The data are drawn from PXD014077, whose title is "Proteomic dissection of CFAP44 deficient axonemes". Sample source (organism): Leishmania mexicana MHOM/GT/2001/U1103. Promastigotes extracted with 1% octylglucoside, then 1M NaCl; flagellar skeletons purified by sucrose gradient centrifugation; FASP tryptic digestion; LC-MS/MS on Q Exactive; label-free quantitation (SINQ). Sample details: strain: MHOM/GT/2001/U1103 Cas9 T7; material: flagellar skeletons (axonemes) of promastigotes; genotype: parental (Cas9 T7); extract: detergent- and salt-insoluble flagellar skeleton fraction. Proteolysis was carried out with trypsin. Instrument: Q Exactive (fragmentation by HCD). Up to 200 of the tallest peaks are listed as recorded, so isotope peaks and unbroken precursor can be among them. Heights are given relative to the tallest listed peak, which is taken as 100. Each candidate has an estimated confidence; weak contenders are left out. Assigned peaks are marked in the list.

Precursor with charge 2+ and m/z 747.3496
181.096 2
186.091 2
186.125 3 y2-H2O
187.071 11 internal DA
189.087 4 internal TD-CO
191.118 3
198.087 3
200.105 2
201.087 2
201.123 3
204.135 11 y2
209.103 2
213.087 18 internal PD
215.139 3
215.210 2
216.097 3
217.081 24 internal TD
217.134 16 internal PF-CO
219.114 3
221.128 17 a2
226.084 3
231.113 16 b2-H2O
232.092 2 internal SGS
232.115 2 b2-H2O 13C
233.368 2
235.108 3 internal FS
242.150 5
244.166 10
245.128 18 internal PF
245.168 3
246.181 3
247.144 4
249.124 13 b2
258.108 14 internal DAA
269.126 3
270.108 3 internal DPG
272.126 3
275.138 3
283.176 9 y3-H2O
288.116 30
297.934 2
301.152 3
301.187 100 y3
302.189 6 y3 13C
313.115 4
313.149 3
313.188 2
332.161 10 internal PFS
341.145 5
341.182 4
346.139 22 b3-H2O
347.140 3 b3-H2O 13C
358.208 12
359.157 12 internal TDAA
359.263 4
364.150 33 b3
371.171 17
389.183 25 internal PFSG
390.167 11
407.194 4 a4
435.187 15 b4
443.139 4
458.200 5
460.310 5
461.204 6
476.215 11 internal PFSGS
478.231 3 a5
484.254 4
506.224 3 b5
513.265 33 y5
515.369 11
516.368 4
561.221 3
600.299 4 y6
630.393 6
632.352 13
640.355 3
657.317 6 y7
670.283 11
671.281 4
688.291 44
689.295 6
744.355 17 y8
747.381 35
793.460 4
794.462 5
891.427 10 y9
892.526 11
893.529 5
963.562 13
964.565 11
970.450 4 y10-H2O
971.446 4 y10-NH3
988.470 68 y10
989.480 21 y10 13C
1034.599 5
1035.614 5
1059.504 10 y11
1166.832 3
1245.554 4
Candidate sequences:
- FTDAAPFSGSPDPGK | 0.99
Mods: none
Theoretical neutral mass: 1492.6834 Da
Precursor error: +0.8 ppm
Order not shown by the fragments: F1-T2, P11-D12, G14-K15